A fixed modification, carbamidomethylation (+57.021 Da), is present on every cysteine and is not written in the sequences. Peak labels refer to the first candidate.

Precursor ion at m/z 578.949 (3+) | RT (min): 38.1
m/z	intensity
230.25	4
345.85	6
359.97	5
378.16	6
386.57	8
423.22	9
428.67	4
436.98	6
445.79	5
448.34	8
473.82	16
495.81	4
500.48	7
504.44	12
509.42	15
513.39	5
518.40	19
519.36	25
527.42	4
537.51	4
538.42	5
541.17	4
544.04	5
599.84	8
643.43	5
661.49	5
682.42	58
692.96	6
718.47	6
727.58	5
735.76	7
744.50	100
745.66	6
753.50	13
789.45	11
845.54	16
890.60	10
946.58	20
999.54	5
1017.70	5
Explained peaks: 230.25 b2, 359.97 b6++, 386.57 b7-H2O++, 423.22 y7++, 436.98 b8-H2O++, 445.79 b8++, 448.34 y4, 473.82 y8++, 500.48 y9-H2O++, 509.42 y9++, 518.40 b9-H2O++, 519.36 y5, 538.42 b5-NH3, 599.84 b10-H2O++, 682.42 y6, 692.96 b12-H2O++, 718.47 b6, 744.50 y13-H2O++, 753.50 y13++, 789.45 b7, 845.54 y7, 890.60 b8, 946.58 y8, 999.54 y9-H2O, 1017.70 y9
Plausible peptides: {"TKPNNYATYYADSVK": "very strong"}
Mods: none; Formula: C78H115N19O26; Theoretical neutral mass: 1733.8261 Da; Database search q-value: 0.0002; Neutral mass: 1733.825 Da

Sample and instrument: For digestion, trypsin was used. Expect fragment mass errors of up to 0.5 m/z.